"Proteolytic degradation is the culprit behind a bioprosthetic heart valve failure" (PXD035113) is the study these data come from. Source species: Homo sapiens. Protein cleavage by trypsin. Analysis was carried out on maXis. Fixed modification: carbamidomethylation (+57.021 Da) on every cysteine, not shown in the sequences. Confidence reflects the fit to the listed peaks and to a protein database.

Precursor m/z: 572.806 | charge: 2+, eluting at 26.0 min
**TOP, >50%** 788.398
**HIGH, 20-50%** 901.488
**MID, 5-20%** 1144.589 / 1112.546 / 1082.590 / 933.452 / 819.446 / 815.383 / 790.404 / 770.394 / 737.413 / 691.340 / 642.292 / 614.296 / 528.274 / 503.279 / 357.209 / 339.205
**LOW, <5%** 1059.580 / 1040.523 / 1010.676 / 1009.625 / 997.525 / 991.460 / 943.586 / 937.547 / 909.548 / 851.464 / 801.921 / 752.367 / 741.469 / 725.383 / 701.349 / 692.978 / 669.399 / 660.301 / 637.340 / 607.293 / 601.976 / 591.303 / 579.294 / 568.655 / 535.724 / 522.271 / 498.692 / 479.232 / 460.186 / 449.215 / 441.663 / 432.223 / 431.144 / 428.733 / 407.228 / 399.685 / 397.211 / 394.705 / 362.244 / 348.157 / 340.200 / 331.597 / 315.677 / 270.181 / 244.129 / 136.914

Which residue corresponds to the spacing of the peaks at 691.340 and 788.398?
Taking the difference yields 97.058, in agreement with proline (P), residue mass 97.053.

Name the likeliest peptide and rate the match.
1) N(+0.98)KIPYSFFK (90%)

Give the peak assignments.
244.13: b2; 339.21: b3-H2O; 348.16: PYS internal; 357.21: b3; 394.71: y6 2+; 528.27: y4; 642.29: PYSFF internal; 691.34: y5; 770.39: y6-H2O; 788.40: y6; 901.49: y7

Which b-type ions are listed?
b2 and b3.

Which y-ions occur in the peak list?
y4, y5, y6 and y7.